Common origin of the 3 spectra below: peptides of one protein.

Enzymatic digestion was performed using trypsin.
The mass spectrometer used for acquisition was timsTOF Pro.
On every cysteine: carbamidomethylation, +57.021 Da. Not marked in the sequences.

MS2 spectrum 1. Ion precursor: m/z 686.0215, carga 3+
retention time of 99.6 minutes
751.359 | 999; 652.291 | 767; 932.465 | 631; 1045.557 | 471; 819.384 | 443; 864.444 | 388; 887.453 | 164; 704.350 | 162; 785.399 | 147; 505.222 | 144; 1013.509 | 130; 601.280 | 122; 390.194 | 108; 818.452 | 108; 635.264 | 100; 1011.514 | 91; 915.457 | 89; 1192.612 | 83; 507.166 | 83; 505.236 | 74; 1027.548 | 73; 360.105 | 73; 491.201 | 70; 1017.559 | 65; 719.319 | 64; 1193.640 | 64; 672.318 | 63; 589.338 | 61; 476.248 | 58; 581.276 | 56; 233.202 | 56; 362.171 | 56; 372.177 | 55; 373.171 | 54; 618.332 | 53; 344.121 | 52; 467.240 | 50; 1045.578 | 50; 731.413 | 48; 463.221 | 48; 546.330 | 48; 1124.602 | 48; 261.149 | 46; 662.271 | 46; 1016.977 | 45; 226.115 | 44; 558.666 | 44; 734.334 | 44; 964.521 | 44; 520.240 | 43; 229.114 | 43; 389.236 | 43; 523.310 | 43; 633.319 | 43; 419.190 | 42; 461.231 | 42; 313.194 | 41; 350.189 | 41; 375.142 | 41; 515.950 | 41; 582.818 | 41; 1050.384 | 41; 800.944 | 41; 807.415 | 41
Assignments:
ion	m/z
y3 +ENK	390.194
y4 +D	505.222
y5 +F	652.291
y6 +V	751.359
y7 +L	864.444
y8 +F	1011.514
y9 +L	1124.602
b2 +DI	229.114
b5 +DKE	601.280
b7 +FA	819.384
b8 +L	932.465
b9 +L	1045.557
b10 +F	1192.612
y3-NH3	373.171
y5-NH3	635.264
y6-NH3	734.334
b8-NH3	915.457
b9-H2O	1027.548
a9	1017.559
internal VFD	362.171
internal KEFA	476.248
internal DKEF	520.240
Plausible peptides:
#1 DIDKEFALLFLVFDENK (prob. 99%)

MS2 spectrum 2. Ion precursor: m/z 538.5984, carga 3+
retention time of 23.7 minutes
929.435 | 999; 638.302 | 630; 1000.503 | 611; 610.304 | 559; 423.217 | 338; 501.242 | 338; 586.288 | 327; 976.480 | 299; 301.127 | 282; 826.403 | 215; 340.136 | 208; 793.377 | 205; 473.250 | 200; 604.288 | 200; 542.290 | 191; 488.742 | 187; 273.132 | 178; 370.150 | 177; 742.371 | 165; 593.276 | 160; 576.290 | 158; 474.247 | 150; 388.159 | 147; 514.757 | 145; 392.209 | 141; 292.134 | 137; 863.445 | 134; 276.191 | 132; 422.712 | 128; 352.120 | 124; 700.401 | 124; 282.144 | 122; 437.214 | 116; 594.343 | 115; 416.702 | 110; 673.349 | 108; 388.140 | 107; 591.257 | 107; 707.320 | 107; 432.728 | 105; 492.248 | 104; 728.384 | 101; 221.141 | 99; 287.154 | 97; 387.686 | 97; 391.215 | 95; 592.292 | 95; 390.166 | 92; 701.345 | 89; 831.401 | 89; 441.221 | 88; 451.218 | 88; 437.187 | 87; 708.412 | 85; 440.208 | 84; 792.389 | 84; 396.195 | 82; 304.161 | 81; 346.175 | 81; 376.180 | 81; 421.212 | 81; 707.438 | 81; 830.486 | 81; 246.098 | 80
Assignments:
ion	m/z
y4	586.288
y6 +GV	742.371
y8 +PH	976.480
y8++	488.742
b2 +HY	301.127
b3 +S	388.159
b4 +L	501.242
b5 +H	638.302
b8 +PHG	929.435
b9++ +V	514.757
y3-H2O	421.212
b3-H2O	370.150
a2	273.132
a4	473.250
a5	610.304
internal GVF	304.161
internal HGVF	441.221
Plausible peptides:
#1 HYSLHPHGVFYEK (prob. 99%)

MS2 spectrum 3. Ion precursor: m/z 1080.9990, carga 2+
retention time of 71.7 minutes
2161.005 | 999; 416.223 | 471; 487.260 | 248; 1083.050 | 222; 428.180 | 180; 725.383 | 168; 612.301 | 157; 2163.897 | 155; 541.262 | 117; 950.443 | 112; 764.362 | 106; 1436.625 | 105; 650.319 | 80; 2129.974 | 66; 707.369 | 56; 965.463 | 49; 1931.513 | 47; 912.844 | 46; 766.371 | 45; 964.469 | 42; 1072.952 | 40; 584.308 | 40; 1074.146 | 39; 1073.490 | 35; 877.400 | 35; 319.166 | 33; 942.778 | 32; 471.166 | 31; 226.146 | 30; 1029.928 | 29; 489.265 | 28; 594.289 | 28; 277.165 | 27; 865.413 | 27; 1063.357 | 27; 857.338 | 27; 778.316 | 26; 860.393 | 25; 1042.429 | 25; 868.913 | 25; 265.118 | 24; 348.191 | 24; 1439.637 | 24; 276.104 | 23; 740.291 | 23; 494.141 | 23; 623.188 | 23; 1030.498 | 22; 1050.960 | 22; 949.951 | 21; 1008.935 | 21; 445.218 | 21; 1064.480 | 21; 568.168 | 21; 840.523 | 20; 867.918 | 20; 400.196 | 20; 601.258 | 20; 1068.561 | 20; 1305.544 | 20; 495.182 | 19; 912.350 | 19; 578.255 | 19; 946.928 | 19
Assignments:
ion	m/z
y3 +SGR	319.166
y4 +P	416.223
y5 +A	487.260
y6 +Y	650.319
y7 +N	764.362
y8 +W	950.443
y9 +N	1064.480
y12 +NEE	1436.625
b2 +TY	265.118
b3 +Y	428.180
b4 +I	541.262
b5 +A	612.301
b6 +I	725.383
y11-NH3	1305.544
b5-H2O	594.289
b6-H2O	707.369
a5	584.308
internal YIA	348.191
Plausible peptides:
#1 TYYIAINEENWNYAPSGR (prob. 99%)

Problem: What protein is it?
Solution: ferroxidase (hephl1a, A0A6P6LAU2, Carassius auratus).

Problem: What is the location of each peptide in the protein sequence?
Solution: TYYIAINEENWNYAPSGR (24-41), HYSLHPHGVFYEK (119-131), DIDKEFALLFLVFDENK (912-928).

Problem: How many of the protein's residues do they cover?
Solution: They account for 48 of the protein's 1122 residues (4%).